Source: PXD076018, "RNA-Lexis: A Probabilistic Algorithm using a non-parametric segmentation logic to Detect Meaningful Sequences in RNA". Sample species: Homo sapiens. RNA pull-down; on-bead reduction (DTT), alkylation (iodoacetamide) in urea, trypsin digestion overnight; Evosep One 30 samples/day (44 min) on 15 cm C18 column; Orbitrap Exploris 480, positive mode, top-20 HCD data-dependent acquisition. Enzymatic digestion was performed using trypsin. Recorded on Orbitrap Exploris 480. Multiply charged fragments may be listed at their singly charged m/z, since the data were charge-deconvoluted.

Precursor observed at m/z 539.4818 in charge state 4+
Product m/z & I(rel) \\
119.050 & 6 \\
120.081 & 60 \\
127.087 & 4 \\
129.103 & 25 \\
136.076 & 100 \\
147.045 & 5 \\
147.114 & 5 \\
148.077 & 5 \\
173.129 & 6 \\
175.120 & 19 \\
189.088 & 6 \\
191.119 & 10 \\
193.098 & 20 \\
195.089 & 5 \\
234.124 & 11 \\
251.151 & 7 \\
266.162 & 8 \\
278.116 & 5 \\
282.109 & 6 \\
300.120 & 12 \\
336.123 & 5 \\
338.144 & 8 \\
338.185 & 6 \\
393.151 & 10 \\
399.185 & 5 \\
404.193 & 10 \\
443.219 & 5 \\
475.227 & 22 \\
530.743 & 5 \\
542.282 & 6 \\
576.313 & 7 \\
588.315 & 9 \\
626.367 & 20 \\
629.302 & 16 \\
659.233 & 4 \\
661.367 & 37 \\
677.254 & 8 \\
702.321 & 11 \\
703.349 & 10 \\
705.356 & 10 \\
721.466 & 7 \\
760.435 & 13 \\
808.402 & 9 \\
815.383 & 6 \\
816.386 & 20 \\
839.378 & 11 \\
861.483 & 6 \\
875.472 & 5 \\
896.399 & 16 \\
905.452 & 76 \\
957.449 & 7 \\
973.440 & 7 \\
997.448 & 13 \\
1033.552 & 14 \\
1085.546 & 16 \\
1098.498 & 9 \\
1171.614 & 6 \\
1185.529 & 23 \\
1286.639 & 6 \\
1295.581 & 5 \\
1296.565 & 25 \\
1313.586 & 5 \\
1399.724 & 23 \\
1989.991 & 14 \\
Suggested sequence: [Carbamidomethyl]-YGDGGSTFQSTTGHC[Carbamidomethyl]VHMR (confidence 0.65)
Labelled peaks: {"imm. F": 120.08, "imm. Y": 136.08, "y1": 175.12, "a1": 193.10, "b2": 278.12, "y3": 443.22, "y4": 542.28, "b7-H2O": 677.25, "y5": 702.32, "y6": 839.38, "y7": 896.40, "y8": 997.45, "y9": 1098.50, "y10": 1185.53, "y11-H2O": 1295.58, "y11-NH3": 1296.57, "y11": 1313.59}